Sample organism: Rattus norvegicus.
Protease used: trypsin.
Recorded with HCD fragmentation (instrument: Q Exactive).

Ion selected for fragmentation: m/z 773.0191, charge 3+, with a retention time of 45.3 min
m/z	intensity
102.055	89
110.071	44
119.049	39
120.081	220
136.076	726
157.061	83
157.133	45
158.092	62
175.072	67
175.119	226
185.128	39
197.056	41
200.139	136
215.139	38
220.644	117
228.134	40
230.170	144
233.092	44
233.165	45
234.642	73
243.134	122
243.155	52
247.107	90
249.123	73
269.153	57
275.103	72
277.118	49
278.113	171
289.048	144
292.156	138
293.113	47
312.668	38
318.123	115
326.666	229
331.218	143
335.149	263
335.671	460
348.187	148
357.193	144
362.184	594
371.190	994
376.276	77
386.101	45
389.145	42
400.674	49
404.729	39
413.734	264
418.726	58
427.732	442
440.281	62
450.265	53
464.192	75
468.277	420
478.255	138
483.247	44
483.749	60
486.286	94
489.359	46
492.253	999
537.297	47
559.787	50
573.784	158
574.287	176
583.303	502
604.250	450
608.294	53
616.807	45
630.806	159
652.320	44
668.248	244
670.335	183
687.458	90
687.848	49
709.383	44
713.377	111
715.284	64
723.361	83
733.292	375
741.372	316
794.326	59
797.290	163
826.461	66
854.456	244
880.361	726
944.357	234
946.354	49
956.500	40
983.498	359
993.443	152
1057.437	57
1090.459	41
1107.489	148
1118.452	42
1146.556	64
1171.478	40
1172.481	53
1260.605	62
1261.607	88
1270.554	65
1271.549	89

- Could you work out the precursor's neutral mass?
  Applying (m/z − 1.00728) × 3 yields 2316.035 Da.

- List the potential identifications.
  [TMT6plex]-THN[Deamidated]SALEYNIFEGM[Oxidation]EC[Carbamidomethyl]R
Match confidence: very strong, 99%

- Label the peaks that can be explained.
  175.119 = y1 | 335.149 = y2 | 464.192 = y3 | 668.248 = y5 | 797.290 = y6 | 944.357 = y7 | 1057.437 = y8 | 1171.478 = y9 | 331.218 = b1 | 468.277 = b2 | 234.642 = b2++ | 583.303 = b3 | 292.156 = b3++ | 670.335 = b4 | 335.671 = b4++ | 741.372 = b5 | 371.190 = b5++ | 854.456 = b6 | 427.732 = b6++ | 983.498 = b7 | 492.253 = b7++ | 1146.556 = b8 | 573.784 = b8++ | 1260.605 = b9 | 630.806 = b9++ | 158.092 = y1-NH3 | 318.123 = y2-NH3 | 604.250 = y5-CH4SO | 733.292 = y6-CH4SO | 880.361 = y7-CH4SO | 993.443 = y8-CH4SO | 1107.489 = y9-CH4SO | 1270.554 = y10-CH4SO | 450.265 = b2-H2O | 652.320 = b4-H2O | 326.666 = b4-H2O++ | 723.361 = b5-H2O | 362.184 = b5-H2O++ | 418.726 = b6-H2O++ | 483.247 = b7-H2O++ | 440.281 = a2 | 713.377 = a5 | 826.461 = a6 | 157.133 = internal AL-CO | 185.128 = internal AL | 200.139 = internal NI-CO | 215.139 = internal LE-CO | 228.134 = internal NI | 243.134 = internal LE | 249.123 = internal FE-CO | 275.103 = internal EY-H2O | 277.118 = internal FE | 278.113 = internal YN | 293.113 = internal EY | 102.055 = imm. E | 110.071 = imm. H | 120.081 = imm. F | 136.076 = imm. Y | 230.170 = tag ion | 574.287 = b8++ iso1 | 1172.481 = y9 iso1 | 1261.607 = b9 iso1 | 1271.549 = y10-CH4SO iso1

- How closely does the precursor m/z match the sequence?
  The m/z should be 773.0191 in theory, so the error is 0.0 ppm.

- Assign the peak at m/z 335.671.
  m/z 335.671 is labelled b4++, which refers to the first 4 residues (THNS), charge 2+.

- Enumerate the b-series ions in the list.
  b1, b2, b3, b4, b5, b6, b7, b8 and b9.

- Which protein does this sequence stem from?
  Dihydropyrimidinase-related protein 2 (Dpysl2, P47942), residues 424 to 440.